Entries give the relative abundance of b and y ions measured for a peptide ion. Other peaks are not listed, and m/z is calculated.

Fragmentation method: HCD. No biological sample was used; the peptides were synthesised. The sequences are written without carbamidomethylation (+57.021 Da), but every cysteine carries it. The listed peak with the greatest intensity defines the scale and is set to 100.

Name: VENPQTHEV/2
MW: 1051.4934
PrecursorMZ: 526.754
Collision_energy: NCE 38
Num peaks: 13
118.09 3 y1
229.12 100 b2
247.13 3 y2
343.16 9 b3
355.68 28 y6 2+
384.19 60 y3
485.24 43 y4
613.29 9 y5
710.35 80 y6
806.38 5 b7
824.39 24 y7
935.42 5 b8
953.43 8 y8

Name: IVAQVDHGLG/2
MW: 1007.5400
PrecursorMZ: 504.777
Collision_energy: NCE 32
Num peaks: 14
189.12 1 y2
213.16 42 b2
284.20 3 b3
363.18 1 y7 2+
383.20 24 y4
398.70 2 y8 2+
412.26 1 b4
498.23 16 y5
597.30 20 y6
626.35 2 b6
725.36 9 y7
796.39 100 y8
820.43 6 b8
895.46 23 y9

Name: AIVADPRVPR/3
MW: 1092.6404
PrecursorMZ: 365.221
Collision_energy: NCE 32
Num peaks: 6
175.12 2 y1
185.13 4 b2
272.17 2 y2
312.70 100 y5 2+
371.24 3 y3
455.27 7 y8 2+

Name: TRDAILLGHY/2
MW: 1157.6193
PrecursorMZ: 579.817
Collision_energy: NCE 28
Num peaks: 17
182.08 4 y1
258.16 3 b2
319.14 35 y2
373.18 3 b3
376.16 31 y3
420.75 1 b8 2+
444.22 2 b4
489.28 81 b9 2+
557.30 16 b5
602.33 11 y5
670.39 23 b6
715.41 2 y6
783.47 42 b7
786.45 3 y7
840.49 100 b8
901.48 5 y8
977.55 3 b9

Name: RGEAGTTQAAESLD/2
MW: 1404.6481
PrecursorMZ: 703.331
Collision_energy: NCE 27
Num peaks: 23
134.04 2 y1
247.13 38 y2
334.16 22 y3
337.17 1 b7 2+
343.17 4 b3
401.20 27 b8 2+
414.21 7 b4
436.71 100 b9 2+
471.23 4 b5
472.23 84 b10 2+
534.24 6 y5
536.75 48 b11 2+
572.28 13 b6
580.27 36 b12 2+
605.28 5 y6
636.81 3 b13 2+
673.33 13 b7
733.34 1 y7
801.38 36 b8
872.42 51 b9
943.46 43 b10
1072.50 52 b11
1159.53 38 b12

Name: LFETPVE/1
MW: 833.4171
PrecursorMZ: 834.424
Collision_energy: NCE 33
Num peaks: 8
148.06 2 y1
247.13 12 y2
261.16 36 b2
344.18 100 y3
390.20 16 b3
445.23 21 y4
491.25 6 b4
588.30 5 b5

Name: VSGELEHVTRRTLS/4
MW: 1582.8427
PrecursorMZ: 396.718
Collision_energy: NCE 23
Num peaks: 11
187.11 3 b2
404.57 3 y10 3+
416.75 2 y7 2+
447.58 3 y11 3+
466.59 31 y12 3+
485.28 7 y8 2+
495.60 100 y13 3+
549.80 13 y9 2+
606.35 22 y10 2+
670.87 10 y11 2+
699.38 9 y12 2+

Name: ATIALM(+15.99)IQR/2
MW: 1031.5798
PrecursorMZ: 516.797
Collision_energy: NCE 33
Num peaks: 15
173.09 55 b2
175.12 33 y1
282.15 2 y4 2+
286.18 14 b3
303.18 25 y2
338.69 27 y5 2+
357.21 21 b4
374.21 10 y6 2+
416.26 31 y3
430.75 11 y7 2+
470.30 1 b5
563.30 43 y4
676.38 60 y5
747.42 100 y6
860.50 27 y7

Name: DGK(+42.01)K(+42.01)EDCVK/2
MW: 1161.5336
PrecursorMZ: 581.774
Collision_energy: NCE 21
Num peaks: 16
147.11 28 y1
246.18 7 y2
343.16 60 b3
406.21 11 y3
410.70 3 y6 2+
495.75 37 y7 2+
513.27 22 b4
521.24 26 y4
524.26 21 y8 2+
642.31 11 b5
650.28 62 y5
757.34 5 b6
820.39 100 y6
917.37 4 b7
990.49 1 y7
1016.44 15 b8

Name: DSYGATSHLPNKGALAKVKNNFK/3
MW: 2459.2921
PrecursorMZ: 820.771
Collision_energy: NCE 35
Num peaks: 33
147.11 54 y1
203.07 46 b2
294.18 46 y2
366.13 12 b3
408.22 29 y3
423.15 62 b4
474.78 12 y8 2+
494.19 21 b5
522.27 79 y4
531.33 12 y9 2+
595.24 12 b6
595.36 21 y11 2+
650.36 79 y5
659.40 17 y12 2+
664.82 8 b13 2+
700.33 12 b14 2+
716.43 21 y13 2+
749.43 79 y6
764.95 100 y14 2+
819.33 50 b8
821.49 46 y15 2+
877.53 54 y7
890.02 25 y16 2+
932.41 46 b9
948.56 67 y8
984.06 33 y18 2+
1019.58 12 y19 2+
1048.09 38 y20 2+
1061.65 33 y9
1129.62 8 y21 2+
1132.68 12 y10
1189.71 46 y11
1528.90 21 y14